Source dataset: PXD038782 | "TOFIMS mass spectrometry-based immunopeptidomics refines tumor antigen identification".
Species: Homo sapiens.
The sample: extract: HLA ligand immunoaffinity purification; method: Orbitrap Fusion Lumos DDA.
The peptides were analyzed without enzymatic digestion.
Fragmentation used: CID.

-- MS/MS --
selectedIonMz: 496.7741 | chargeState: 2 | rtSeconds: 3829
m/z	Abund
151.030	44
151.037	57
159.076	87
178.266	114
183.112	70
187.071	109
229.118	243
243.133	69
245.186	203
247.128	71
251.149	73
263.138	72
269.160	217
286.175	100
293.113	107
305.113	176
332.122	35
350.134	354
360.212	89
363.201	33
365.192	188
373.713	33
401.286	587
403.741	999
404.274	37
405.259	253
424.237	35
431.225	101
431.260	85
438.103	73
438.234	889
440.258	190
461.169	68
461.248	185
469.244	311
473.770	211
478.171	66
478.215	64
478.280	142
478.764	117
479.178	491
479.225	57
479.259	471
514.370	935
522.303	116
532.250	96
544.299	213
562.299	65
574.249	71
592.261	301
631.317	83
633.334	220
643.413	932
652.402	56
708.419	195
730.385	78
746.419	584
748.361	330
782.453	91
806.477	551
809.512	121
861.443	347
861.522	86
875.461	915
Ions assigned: 159.076 -> a2, 187.071 -> b2, 243.133 -> internal-EI, 245.186 -> y2, 293.113 -> internal-YE, 332.122 -> b3-H2O, 350.134 -> b3, 401.286 -> y3, 403.741 -> y6^2, 431.225 -> b7^2, 461.169 -> b4-H2O, 479.178 -> b4, 514.370 -> y4, 562.299 -> internal-YEIR, 574.249 -> b5-H2O, 592.261 -> b5, 643.413 -> y5, 748.361 -> b6, 806.477 -> y6, 861.443 -> b7
Proposed sequence: DAYEIRLL (confidence 0.99)
PTMs: none
Chemical formula: C45H73N11O14
Calculated mass: 991.5338 Da
Error: -0.2 ppm
Matched intensity: 47%
Backbone bonds with an ion: 6 of 7
Precursor neutral mass: 991.534 Da